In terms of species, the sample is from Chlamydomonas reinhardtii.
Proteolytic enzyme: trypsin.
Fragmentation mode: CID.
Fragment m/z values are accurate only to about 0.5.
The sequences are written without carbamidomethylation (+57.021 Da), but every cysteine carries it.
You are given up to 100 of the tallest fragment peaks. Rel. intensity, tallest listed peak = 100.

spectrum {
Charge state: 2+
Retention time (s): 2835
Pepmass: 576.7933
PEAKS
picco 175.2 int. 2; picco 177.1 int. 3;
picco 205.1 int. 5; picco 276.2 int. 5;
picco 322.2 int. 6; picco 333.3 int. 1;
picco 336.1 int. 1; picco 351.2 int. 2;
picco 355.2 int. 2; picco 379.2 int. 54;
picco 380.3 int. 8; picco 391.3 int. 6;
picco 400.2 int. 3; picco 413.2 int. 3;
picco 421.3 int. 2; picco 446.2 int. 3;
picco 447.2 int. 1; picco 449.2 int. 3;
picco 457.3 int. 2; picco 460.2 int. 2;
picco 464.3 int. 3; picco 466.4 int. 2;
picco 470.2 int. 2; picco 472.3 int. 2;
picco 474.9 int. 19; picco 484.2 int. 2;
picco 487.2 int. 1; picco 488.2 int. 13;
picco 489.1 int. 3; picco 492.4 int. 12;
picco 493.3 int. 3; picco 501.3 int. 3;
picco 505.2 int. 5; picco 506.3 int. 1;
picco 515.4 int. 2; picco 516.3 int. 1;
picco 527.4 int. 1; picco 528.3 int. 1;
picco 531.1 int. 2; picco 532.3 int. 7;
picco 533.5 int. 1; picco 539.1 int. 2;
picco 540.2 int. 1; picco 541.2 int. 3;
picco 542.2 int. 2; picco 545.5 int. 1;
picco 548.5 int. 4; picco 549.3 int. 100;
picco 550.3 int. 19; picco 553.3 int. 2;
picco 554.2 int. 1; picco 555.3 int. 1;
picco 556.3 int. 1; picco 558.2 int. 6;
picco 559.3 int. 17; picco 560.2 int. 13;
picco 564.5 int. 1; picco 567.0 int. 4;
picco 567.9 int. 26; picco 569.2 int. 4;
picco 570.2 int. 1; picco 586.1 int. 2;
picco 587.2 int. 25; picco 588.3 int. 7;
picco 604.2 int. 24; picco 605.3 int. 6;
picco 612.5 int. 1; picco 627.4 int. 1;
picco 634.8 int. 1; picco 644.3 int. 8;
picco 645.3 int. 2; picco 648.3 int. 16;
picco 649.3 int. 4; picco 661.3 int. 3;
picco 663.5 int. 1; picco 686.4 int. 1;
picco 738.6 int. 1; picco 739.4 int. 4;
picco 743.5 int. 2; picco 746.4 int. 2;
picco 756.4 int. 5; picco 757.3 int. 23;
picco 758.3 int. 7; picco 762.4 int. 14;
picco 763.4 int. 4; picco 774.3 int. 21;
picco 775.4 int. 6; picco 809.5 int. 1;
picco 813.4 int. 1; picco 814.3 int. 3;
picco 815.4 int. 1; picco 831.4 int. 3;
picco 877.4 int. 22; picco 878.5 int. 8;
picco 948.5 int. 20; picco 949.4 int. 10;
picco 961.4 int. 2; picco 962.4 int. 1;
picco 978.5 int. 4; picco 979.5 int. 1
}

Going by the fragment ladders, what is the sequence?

Precursor neutral mass is 1151.572 Da (m/z 576.7933, charge state 2+).

We read the y series from the C-terminus, starting from water plus a proton (19.018):
y2 322.2: +303.2 = a gap that could be F + R, or M(+15.99) + R
y3 379.2: +57.0 = G
y4 492.4: +113.2 = L/I
y5 549.3: +56.9 = G
y6 648.3: +99.0 = V
y7 762.4: +114.1 = N
y8 877.4: +115.0 = D
y9 948.5: +71.1 = A
Last y ion to whole peptide (MH+): 204.1 = a gap that could be F + G, or G + M(+15.99)

Starting from a proton (1.007), the b series reads from the N-terminus:
b2 205.1: +204.1 = a gap that could be F + G, or G + M(+15.99)
b3 276.2: +71.1 = A
b4 391.3: +115.1 = D
b5 505.2: +113.9 = N
b6 604.2: +99.0 = V
b7 661.3: +57.1 = G
b8 774.3: +113.0 = L/I
b9 831.4: +57.1 = G
b10 978.5: +147.1 = F
End of the b ladder to MH+ - H2O: 156.1 = R

The steps fix <gap 204.1>ADNVGLGFR, where a mass stands for residues that they leave open. Mass does not tell L from I, so L stands for either.

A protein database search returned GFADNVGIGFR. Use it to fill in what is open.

GF accounts for the 204.1 gap (calc. 204.090).
Whole peptide: calculated 1151.572 Da, measured 1151.572.

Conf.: 99%
Peak labels:
mz,ion
322.2,y2
379.2,y3
492.4,y4
549.3,y5
648.3,y6
762.4,y7
877.4,y8
948.5,y9
474.9,y9(2+)
205.1,b2
276.2,b3
391.3,b4
505.2,b5
604.2,b6
661.3,b7
774.3,b8
831.4,b9
978.5,b10
532.3,y5-17
488.2,b5-17
587.2,b6-17
644.3,b7-17
756.4,b8-18
757.3,b8-17
814.3,b9-17
961.4,b10-17
177.1,a2
567.9,parent-18(2+)
380.3,y3 iso1
489.1,b5-17 iso1
493.3,y4 iso1
506.3,b5 iso1
533.5,y5-17 iso1
550.3,y5 iso1
588.3,b6-17 iso1
605.3,b6 iso1
645.3,b7-17 iso1
649.3,y6 iso1
758.3,b8-17 iso1
763.4,y7 iso1
775.4,b8 iso1
815.4,b9-17 iso1
878.5,y8 iso1
949.4,y9 iso1
962.4,b10-17 iso1
979.5,b10 iso1